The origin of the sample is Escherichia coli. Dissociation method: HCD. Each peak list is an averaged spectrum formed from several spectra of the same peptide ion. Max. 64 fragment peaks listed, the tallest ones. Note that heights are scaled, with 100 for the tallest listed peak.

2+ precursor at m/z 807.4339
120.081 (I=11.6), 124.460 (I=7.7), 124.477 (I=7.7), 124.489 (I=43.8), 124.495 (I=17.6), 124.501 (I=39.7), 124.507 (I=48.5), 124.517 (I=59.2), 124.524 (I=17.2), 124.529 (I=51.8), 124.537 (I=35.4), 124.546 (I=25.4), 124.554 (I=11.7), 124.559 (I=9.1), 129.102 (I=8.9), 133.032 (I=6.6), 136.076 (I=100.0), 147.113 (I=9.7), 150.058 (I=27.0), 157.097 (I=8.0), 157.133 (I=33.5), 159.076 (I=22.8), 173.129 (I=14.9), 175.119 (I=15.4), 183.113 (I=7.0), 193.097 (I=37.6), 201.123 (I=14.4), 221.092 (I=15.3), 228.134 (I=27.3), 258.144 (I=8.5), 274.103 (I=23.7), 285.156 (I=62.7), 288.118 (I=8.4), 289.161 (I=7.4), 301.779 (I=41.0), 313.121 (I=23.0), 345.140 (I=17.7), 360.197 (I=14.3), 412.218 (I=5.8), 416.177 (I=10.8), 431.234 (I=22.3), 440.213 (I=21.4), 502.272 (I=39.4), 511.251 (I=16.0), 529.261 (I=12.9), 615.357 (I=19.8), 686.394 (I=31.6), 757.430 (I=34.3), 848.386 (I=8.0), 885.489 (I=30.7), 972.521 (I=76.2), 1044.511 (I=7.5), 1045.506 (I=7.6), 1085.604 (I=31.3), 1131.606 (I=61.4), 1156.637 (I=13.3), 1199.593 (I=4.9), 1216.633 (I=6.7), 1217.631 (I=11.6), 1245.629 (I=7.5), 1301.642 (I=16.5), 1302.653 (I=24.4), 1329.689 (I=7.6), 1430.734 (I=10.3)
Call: ALTGDALSQAAIAAANR
Estimated probability: 0.99
Chemical formula: C67H116N22O24
Explained intensity: 31%
From protein: Cytidine deaminase (cdd, P0ABF6)
Residues: 185-201
Organism: Escherichia coli
Assigned peaks: 157.133 = a2 | 175.119 = y1 | 274.103 = internal-TGD | 289.161 = y2 | 345.140 = internal-TGDA | 360.197 = y3 | 431.234 = y4 | 440.213 = b5-H2O | 502.272 = y5 | 511.251 = b6-H2O | 529.261 = b6 | 615.357 = y6 | 686.394 = y7 | 757.430 = y8 | 885.489 = y9 | 972.521 = y10 | 1085.604 = y11 | 1156.637 = y12